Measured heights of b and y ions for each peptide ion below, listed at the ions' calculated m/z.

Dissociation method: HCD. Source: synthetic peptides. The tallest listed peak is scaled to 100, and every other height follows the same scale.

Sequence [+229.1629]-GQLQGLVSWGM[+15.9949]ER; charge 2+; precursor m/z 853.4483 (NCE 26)
<peaks>
175.12, 67 y1
287.19, 19 b1
304.16, 11 y2
415.25, 47 b2
451.20, 3 y3
508.22, 17 y4
528.33, 54 b3
656.39, 63 b4
694.30, 14 y5
713.41, 20 b5
781.33, 38 y6
826.50, 57 b6
880.40, 23 y7
925.57, 100 b7
993.48, 5 y8
1012.60, 38 b8
1050.50, 38 y9
1178.56, 37 y10
1198.68, 20 b9
1255.70, 12 b10
1291.65, 19 y11
1419.70, 5 y12
1531.78, 24 b12
</peaks>

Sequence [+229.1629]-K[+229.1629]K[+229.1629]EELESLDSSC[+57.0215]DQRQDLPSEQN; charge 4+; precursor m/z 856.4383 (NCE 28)
<peaks>
133.06, 25 y1
261.12, 29 y2
390.16, 6 y3
477.19, 2 y4
537.37, 2 b3++
549.01, 2 b8+++
574.25, 100 y5
587.35, 6 b9+++
601.89, 4 b4++
616.36, 2 b10+++
645.37, 2 b11+++
687.33, 6 y6
722.95, 6 b6++
737.06, 2 b13+++
766.47, 2 b7++
823.01, 4 b8++
831.78, 6 b15+++
874.47, 4 b16+++
880.52, 17 b9++
912.81, 58 b17+++
924.04, 2 b10++
950.50, 73 b18+++
1011.86, 4 b20+++
1054.88, 8 b21+++
1105.08, 10 b13++
</peaks>

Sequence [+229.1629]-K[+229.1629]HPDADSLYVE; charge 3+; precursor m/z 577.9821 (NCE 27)
<peaks>
148.06, 21 y1
247.13, 21 y2
410.19, 1 y3
468.79, 6 b4++
504.31, 1 b5++
561.82, 10 b6++
605.34, 22 b7++
661.88, 91 b8++
724.49, 1 b2
743.41, 100 b9++
792.94, 12 b10++
</peaks>

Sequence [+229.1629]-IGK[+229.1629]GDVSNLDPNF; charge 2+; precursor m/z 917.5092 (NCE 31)
<peaks>
280.13, 3 y2
343.25, 2 b1
377.18, 17 y3
492.21, 3 y4
514.83, 1 b6++
558.34, 2 b7++
615.37, 8 b8++
671.91, 7 b9++
729.42, 100 b10++
777.95, 3 b11++
834.97, 7 b12++
929.58, 3 b5
1028.65, 2 b6
1229.73, 2 b8
1342.81, 3 b9
1457.84, 11 b10
</peaks>

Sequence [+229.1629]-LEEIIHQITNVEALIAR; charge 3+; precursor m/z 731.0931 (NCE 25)
<peaks>
175.12, 40 y1
482.79, 60 b6++
546.82, 100 b7++
603.36, 80 b8++
672.40, 20 y6
682.89, 40 y12++
760.44, 20 b11++
827.51, 40 b5
964.57, 20 b6
986.56, 60 y9
1099.65, 40 y10
1227.71, 20 y11
</peaks>

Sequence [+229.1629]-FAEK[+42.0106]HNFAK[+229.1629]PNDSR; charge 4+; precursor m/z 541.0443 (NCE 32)
<peaks>
175.12, 12 y1
262.15, 63 y2
374.22, 3 b4++
442.75, 27 b5++
448.28, 3 b2
472.25, 14 y10+++
473.27, 7 y6++
499.77, 40 b6++
508.79, 29 y7++
525.30, 28 b9+++
528.95, 23 y11+++
573.30, 15 b7++
577.32, 34 b3
582.32, 49 y8++
588.27, 17 y5
608.82, 5 b8++
634.01, 31 b12+++
639.34, 100 y9++
707.87, 25 y10++
747.42, 39 b4
884.48, 3 b5
</peaks>

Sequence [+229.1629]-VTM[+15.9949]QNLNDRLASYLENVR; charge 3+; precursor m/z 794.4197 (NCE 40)
<peaks>
175.12, 100 y1
274.19, 12 y2
329.24, 47 b1
388.23, 39 y3
430.29, 35 b2
476.25, 2 y8++
517.27, 13 y4
577.32, 6 b3
610.84, 59 y10++
630.36, 17 y5
668.35, 4 y11++
725.38, 3 y12++
781.92, 4 y13++
793.42, 19 y6
794.92, 32 b12++
819.42, 10 b5
838.94, 4 y14++
876.45, 5 b13++
880.45, 38 y7
902.97, 10 y15++
932.99, 5 b14++
951.49, 48 y8
1046.55, 7 b7
1064.57, 38 y9
1220.67, 4 y10
1430.76, 8 b10
</peaks>

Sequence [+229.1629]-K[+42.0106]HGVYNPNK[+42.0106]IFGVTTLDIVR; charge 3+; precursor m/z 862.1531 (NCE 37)
<peaks>
175.12, 24 y1
269.17, 8 b2++
274.19, 4 y2
297.68, 20 b3++
347.22, 13 b4++
387.27, 35 y3
400.28, 23 b1
428.75, 11 b5++
485.77, 38 b6++
502.30, 6 y4
534.30, 14 b7++
537.33, 17 b2
591.32, 13 b8++
594.36, 22 b3
615.38, 5 y5
676.37, 57 b9++
693.42, 42 b4
716.43, 11 y6
817.48, 32 y7
856.49, 27 b5
916.55, 11 y8
970.53, 74 b6
973.57, 57 y9
1120.64, 100 y10
1181.63, 14 b8
1233.72, 31 y11
1403.83, 6 y12
</peaks>

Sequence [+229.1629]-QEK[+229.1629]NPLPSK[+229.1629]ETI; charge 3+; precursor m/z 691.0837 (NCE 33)
<peaks>
452.27, 6 y6++
479.79, 31 b4++
528.32, 19 b5++
584.86, 100 b6++
903.53, 56 y6
958.57, 25 b4
</peaks>

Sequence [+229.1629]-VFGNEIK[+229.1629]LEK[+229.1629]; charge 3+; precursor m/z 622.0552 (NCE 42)
<peaks>
329.24, 100 b1
376.28, 93 y1
476.31, 26 b2
488.33, 20 y4++
505.32, 52 y2
533.33, 16 b3
544.88, 26 y5++
609.40, 9 y6++
618.40, 55 y3
623.88, 24 b7++
647.37, 29 b4
666.42, 12 y7++
680.42, 7 b8++
694.93, 21 y8++
744.94, 10 b9++
768.46, 40 y9++
776.41, 54 b5
889.50, 22 b6
975.66, 7 y4
1535.92, 5 y9
</peaks>

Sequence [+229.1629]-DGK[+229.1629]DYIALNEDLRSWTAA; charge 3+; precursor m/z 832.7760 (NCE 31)
<peaks>
345.20, 10 b1
437.76, 100 b4++
519.29, 29 b5++
575.83, 48 b6++
611.35, 52 b7++
667.89, 29 b8++
724.91, 14 b9++
789.43, 14 b10++
804.44, 71 y7
846.95, 100 b11++
903.49, 5 b12++
919.46, 5 y8
1048.51, 5 y9
1076.57, 10 y17++
1162.55, 14 y10
1275.63, 10 y11
1346.67, 10 y12
1622.82, 10 y14
</peaks>

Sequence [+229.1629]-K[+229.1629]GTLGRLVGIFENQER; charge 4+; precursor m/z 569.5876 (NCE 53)
<peaks>
175.12, 100 y1
294.22, 4 b1++
304.16, 10 y2
322.73, 5 b2++
357.91, 10 b6+++
373.25, 28 b3++
395.60, 2 b7+++
429.79, 17 b4++
432.22, 6 y3
447.63, 16 b9+++
458.31, 25 b5++
485.33, 5 b10+++
536.36, 6 b6++
546.26, 27 y4
587.43, 6 b1
592.90, 9 b7++
670.94, 11 b9++
675.31, 14 y5
745.50, 3 b3
822.37, 15 y6
915.60, 2 b5
935.46, 3 y7
992.48, 13 y8
1091.55, 7 y9
1204.63, 3 y10
</peaks>

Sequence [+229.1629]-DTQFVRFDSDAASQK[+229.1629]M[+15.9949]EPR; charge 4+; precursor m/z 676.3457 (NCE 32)
<peaks>
175.12, 12 y1
272.17, 100 y2
345.20, 12 b1
488.77, 6 b6++
574.30, 12 b3
619.82, 29 b8++
631.84, 18 y9++
719.04, 12 b15+++
720.85, 35 b10++
721.37, 29 b4
732.87, 6 y11++
811.07, 24 b17+++
</peaks>

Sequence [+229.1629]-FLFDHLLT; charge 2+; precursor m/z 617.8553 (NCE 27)
<peaks>
233.15, 1 y2
445.24, 100 b5++
483.29, 1 y4
501.78, 92 b6++
558.33, 47 b7++
637.39, 1 b3
752.42, 22 b4
889.48, 15 b5
1002.56, 3 b6
</peaks>